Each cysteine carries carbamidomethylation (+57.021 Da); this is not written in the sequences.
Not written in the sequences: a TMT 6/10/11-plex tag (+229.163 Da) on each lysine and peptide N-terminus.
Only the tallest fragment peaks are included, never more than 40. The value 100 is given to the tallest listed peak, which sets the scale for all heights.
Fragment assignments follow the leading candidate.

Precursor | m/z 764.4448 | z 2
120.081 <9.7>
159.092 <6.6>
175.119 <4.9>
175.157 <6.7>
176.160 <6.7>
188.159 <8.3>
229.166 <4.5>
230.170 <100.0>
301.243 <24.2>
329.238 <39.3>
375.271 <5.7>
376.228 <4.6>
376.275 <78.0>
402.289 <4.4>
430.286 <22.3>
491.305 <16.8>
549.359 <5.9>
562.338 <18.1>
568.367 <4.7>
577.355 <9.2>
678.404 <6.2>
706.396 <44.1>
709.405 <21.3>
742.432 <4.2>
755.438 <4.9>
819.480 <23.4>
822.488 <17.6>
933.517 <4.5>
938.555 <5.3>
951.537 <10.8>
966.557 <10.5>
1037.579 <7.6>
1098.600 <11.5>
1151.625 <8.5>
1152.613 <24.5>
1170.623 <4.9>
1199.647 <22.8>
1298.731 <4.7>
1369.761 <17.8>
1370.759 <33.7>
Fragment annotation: y1 = 376.28, y2 = 491.31, y3 = 562.34, y4 = 709.41, y5 = 822.49, y6 = 951.54, y7 = 1098.60, y8 = 1199.65, b1 = 329.24, b2 = 430.29, b3 = 577.36, b4 = 706.40, b5 = 819.48, b6 = 966.56, b7 = 1037.58, b8 = 1152.61, y6-H2O = 933.52, a1 = 301.24, a2 = 402.29, a3 = 549.36, a4 = 678.40, a6 = 938.56, precursor-H2O++ = 755.44, immonium F = 120.08, intact tag = 230.17
Call: VTFELFADK
Certainty: secure
Other contenders: none
Molecular formula: C67[13C]8H116N12[15N]2O19
Calculated mass: 1526.8750 Da
Precursor error: +0.0 ppm
Explained intensity: 81%
Cleavages seen: 8 of 8
Order not shown by the fragments: none

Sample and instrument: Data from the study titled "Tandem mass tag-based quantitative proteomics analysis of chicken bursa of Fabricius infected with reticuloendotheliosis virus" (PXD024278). Species sampled: Gallus gallus. Recorded for this sample: strain: specific-pathogen-free chicken; material: bursa of Fabricius; fraction: 5. Proteolysis was carried out with trypsin. Mass spectrometer Q Exactive Plus, fragmentation HCD.